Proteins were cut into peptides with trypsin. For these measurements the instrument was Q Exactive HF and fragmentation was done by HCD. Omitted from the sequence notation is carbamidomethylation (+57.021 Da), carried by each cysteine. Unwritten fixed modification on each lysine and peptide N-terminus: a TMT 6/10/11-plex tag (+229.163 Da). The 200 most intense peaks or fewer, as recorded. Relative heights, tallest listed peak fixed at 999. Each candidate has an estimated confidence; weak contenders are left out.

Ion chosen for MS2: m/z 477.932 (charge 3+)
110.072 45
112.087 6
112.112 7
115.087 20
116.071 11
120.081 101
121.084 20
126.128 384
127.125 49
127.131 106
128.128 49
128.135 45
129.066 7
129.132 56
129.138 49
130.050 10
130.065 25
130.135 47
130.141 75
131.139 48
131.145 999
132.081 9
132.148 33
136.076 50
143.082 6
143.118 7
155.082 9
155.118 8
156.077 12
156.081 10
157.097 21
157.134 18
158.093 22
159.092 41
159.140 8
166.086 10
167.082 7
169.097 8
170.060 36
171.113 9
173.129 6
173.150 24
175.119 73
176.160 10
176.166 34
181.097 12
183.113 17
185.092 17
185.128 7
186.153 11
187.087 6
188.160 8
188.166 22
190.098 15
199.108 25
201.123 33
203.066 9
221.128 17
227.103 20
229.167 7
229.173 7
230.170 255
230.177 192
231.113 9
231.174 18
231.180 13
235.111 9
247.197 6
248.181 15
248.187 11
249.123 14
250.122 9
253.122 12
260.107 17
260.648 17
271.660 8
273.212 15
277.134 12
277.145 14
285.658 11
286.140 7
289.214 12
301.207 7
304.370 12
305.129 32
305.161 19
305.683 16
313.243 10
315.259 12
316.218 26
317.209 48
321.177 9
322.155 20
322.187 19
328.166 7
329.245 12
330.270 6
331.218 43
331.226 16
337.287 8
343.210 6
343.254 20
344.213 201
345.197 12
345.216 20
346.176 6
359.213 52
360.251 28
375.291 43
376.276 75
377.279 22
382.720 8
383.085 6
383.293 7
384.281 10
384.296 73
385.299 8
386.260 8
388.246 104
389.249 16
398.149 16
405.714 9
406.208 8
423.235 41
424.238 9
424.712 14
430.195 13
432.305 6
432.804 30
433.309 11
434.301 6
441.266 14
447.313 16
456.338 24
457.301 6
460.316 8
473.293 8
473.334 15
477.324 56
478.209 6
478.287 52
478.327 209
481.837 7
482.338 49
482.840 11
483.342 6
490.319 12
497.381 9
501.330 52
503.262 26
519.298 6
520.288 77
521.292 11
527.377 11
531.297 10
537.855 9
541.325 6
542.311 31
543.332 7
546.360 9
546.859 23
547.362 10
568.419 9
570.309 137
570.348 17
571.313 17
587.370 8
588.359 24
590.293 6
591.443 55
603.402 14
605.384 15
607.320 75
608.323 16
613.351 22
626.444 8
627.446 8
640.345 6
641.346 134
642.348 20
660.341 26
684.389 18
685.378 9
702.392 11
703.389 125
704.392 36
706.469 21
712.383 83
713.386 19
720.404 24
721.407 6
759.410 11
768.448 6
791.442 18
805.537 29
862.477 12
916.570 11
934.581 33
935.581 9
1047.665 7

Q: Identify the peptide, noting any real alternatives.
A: NPEAALSPTFR (99%)

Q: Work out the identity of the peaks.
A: [(112.087, "R-NH3 immonium"), (120.081, "F immonium"), (121.084, "F immonium iso1"), (126.128, "reporter ion"), (127.125, "reporter ion"), (127.131, "reporter ion"), (128.128, "reporter ion"), (128.135, "reporter ion"), (129.132, "reporter ion"), (129.138, "reporter ion"), (130.135, "reporter ion"), (130.141, "reporter ion"), (131.139, "reporter ion"), (131.145, "reporter ion"), (132.148, "reporter ion iso1"), (158.093, "y1-NH3"), (175.119, "y1"), (230.170, "tag ion"), (231.174, "tag ion iso1"), (260.648, "y4^2"), (286.140, "int(SPT)"), (305.161, "y2-NH3"), (316.218, "a1"), (322.187, "y2"), (328.166, "int(PTF-H2O)"), (344.213, "b1"), (345.216, "b1 iso1"), (346.176, "int(PTF)"), (406.208, "y3-NH3"), (423.235, "y3"), (424.238, "y3 iso1"), (441.266, "b2"), (503.262, "y4-NH3"), (520.288, "y4"), (521.292, "y4 iso1"), (542.311, "a3"), (570.309, "b3"), (571.313, "b3 iso1"), (590.293, "y5-NH3"), (607.320, "y5"), (608.323, "y5 iso1"), (613.351, "a4"), (641.346, "b4"), (642.348, "b4 iso1"), (684.389, "a5"), (702.392, "y6-H2O"), (712.383, "b5"), (713.386, "b5 iso1"), (720.404, "y6"), (721.407, "y6 iso1"), (791.442, "y7"), (862.477, "y8")]